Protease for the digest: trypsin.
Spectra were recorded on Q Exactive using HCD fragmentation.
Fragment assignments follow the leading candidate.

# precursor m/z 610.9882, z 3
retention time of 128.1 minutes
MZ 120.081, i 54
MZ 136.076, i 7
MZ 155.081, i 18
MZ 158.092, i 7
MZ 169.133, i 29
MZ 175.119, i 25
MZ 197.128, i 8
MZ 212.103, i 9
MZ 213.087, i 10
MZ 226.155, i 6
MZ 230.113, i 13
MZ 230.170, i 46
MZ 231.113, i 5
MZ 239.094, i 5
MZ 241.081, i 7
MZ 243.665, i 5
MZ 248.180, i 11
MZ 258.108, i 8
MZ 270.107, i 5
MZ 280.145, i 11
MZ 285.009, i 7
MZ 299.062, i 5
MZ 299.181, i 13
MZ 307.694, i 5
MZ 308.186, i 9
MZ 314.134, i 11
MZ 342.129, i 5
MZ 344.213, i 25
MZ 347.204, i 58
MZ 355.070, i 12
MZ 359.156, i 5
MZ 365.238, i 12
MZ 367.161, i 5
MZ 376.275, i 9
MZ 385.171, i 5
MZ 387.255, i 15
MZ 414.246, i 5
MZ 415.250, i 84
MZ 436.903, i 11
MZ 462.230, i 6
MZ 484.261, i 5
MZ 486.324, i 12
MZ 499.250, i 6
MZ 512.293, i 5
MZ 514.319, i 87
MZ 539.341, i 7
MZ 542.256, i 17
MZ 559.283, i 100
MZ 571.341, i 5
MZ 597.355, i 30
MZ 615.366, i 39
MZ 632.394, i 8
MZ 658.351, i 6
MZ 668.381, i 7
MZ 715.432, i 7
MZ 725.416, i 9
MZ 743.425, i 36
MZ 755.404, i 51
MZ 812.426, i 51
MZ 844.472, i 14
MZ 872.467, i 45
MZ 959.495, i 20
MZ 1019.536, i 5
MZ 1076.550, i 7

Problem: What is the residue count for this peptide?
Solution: Residues: 15.

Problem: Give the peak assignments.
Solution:
175.119: y_1
347.204: y_3
462.230: y_4
559.283: y_5
280.145: y_5^2
658.351: y_6
755.404: y_7
812.426: y_8
959.495: y_9
344.213: b_1
415.250: b_2
514.319: b_3
615.366: b_4
743.425: b_5
872.467: b_6
1019.536: b_7
1076.550: b_8
158.092: y_1-17
542.256: y_5-17
597.355: b_4-18
725.416: b_5-18
387.255: a_2
486.324: a_3
715.432: a_5
844.472: a_6
155.081: GP internal
169.133: PV-28 internal
197.128: PV internal
212.103: TQ-18 internal
213.087: PD internal
230.113: TQ internal
258.108: QE internal
314.134: PDT internal
359.156: TQE internal
385.171: PDTA internal
120.081: immonium F
230.170: intact tag

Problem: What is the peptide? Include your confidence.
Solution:
1) [TMT6plex]-NAVTQEFGPVPDTAR (99%)